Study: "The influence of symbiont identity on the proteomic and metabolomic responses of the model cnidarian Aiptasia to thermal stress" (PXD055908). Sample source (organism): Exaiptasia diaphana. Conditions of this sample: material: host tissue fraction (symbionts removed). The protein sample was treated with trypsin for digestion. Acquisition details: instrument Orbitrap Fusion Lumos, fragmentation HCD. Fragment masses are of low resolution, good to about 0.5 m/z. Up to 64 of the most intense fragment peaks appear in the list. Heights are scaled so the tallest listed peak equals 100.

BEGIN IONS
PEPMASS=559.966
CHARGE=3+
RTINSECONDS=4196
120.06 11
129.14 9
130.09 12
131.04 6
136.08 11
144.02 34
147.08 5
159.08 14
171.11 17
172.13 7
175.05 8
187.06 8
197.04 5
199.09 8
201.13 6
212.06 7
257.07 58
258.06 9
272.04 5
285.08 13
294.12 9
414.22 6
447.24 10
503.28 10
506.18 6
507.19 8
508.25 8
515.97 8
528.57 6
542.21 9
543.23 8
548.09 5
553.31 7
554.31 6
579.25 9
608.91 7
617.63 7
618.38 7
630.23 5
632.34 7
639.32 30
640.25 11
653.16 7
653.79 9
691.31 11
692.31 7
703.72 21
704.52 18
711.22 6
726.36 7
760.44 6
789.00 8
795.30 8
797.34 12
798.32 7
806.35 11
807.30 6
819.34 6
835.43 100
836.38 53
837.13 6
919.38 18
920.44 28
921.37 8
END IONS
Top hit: TGLTAEE[+57.0215]IDQLFKR (low); alternatively TGLTAE[+57.0215]EIDQLFKR (very low)
These differ only in where the modification sits.
Observed mass: 1676.876 Da
Peak labels (best match): {"imm. F": 120.06, "b2": 159.08, "y1": 175.05, "b3": 272.04, "y2-18": 285.08, "y8^2+": 553.31, "y10^2+": 653.79, "y5": 691.31, "y11^2+": 703.72, "y12^2+": 760.44, "y13^2+": 789.00, "y6": 806.35, "y6 isotope": 807.30, "y7": 919.38}